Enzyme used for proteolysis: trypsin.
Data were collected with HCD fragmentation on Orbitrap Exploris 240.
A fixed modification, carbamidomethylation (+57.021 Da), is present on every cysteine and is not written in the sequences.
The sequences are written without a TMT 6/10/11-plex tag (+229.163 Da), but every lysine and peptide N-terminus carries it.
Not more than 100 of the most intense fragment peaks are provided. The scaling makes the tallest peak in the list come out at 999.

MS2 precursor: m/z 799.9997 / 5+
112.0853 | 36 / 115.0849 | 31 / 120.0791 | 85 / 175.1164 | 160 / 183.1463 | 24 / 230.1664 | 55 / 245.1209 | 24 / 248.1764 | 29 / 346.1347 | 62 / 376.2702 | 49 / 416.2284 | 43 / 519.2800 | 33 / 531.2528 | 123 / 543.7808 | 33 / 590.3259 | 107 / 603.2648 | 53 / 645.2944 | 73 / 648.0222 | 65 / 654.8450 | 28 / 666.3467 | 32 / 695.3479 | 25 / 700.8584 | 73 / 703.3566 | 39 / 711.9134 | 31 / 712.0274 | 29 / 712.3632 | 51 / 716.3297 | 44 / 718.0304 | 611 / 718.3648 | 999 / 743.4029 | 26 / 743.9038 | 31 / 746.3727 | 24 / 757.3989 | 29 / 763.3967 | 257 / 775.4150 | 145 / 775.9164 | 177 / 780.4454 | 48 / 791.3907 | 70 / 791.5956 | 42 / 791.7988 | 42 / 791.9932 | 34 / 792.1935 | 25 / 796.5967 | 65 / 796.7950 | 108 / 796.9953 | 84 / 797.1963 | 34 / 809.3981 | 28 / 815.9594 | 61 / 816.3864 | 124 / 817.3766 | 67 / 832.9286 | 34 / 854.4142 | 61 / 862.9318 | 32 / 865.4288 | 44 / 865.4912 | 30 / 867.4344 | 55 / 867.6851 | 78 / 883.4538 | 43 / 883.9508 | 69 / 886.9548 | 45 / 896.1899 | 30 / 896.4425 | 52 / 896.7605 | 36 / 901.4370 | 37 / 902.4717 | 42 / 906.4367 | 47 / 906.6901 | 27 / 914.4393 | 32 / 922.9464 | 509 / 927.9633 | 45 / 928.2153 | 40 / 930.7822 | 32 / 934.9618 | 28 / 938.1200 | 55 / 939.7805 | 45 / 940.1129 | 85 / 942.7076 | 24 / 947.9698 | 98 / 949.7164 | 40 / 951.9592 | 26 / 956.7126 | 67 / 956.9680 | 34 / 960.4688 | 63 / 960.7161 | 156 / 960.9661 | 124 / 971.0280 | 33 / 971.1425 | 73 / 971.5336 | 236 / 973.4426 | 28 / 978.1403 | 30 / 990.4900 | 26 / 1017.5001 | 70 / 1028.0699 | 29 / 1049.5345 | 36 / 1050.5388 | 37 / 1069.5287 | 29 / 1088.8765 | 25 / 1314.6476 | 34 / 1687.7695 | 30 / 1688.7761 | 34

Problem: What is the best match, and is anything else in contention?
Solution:
* ADDNATIRVTNLSEDTRETDLQELFRPFGSISR (high)

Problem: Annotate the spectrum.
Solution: 175.1164 (y_1), 519.2800 (y_5), 666.3467 (y_6), 763.3967 (y_7), 590.3259 (y_10++), 654.8450 (y_11++), 775.4150 (y_13++), 832.9286 (y_14++), 883.4538 (y_15++), 947.9698 (y_16++), 718.0304 (y_18+++), 416.2284 (b_2), 531.2528 (b_3), 645.2944 (b_4), 716.3297 (b_5), 817.3766 (b_6), 543.7808 (b_8++), 700.8584 (b_11++), 757.3989 (b_12++), 865.4288 (b_14++), 922.9464 (b_15++), 816.3864 (b_20+++), 896.7605 (b_22+++), 939.7805 (b_23+++), 245.1209 (y_2-NH3), 746.3727 (y_7-NH3), 902.4717 (y_8-NH3), 1049.5345 (y_9-NH3), 1017.5001 (y_17-NH3++), 1069.5287 (b_8-NH3), 914.4393 (b_15-NH3++), 796.5967 (parent-NH3^5), 112.0853 (immonium R-NH3), 120.0791 (immonium F), 230.1664 (cleaved tag), 718.3648 (y_18+++ isotope), 775.9164 (y_13++ isotope), 796.7950 (parent-NH3^5 isotope), 796.9953 (parent-NH3^5 2nd isotope), 797.1963 (parent-NH3^5 3rd isotope), 883.9508 (y_15++ isotope), 940.1129 (b_23+++ isotope), 1050.5388 (y_9-NH3 isotope)